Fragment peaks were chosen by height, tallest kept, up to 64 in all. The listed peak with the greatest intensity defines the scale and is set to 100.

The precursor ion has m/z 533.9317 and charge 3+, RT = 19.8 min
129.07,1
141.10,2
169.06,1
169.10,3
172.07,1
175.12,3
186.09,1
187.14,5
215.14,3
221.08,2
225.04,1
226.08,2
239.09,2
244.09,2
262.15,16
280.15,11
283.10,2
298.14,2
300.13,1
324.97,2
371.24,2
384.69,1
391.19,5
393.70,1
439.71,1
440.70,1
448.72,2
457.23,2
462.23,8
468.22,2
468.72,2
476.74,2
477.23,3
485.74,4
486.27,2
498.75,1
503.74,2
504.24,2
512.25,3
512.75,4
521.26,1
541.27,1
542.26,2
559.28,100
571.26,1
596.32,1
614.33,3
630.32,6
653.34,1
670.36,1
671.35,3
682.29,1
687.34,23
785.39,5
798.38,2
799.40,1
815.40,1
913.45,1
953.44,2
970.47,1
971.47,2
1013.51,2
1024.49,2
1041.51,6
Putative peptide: TLRN[Deamidated]QGNQGAPAESR
Estimated confidence: more likely than not
Next best: TLRNQ[Deamidated]GNQGAPAESR (less likely)
Same sequence; the site is what is uncertain.
Protein match: Protocadherin-12 (PCDH12, Q9NPG4); Species: Homo sapiens
Ion assignments under the best match: 129.07 -> int GA, 141.10 -> int AP-CO, 169.10 -> int AP, 172.07 -> int GN, 175.12 -> y1, 186.09 -> int QG, 187.14 -> a2, 215.14 -> b2, 244.09 -> int N[Deamidated]Q, 262.15 -> y2, 280.15 -> y5²⁺, 298.14 -> int PAE, 300.13 -> int QGN, 371.24 -> b3, 384.69 -> b7-NH3²⁺, 391.19 -> y3, 448.72 -> b8-NH3²⁺, 457.23 -> b8²⁺, 462.23 -> y4, 476.74 -> b9-H2O²⁺, 477.23 -> b9-NH3²⁺, 485.74 -> b9²⁺, 486.27 -> b4, 512.25 -> b10-H2O²⁺, 512.75 -> b10-NH3²⁺, 521.26 -> b10²⁺, 541.27 -> y5-H2O, 542.26 -> y5-NH3, 559.28 -> y5, 596.32 -> b5-H2O, 614.33 -> b5, 630.32 -> y6, 653.34 -> b6-H2O, 671.35 -> b6, 687.34 -> y7, 785.39 -> b7, 798.38 -> y8-NH3, 815.40 -> y8, 913.45 -> b8, 953.44 -> b9-NH3, 970.47 -> b9, 1013.51 -> a10, 1024.49 -> b10-NH3, 1041.51 -> b10

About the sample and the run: Derived from Homo sapiens. The proteins had been digested by trypsin. The technique used to fragment the peptides was HCD.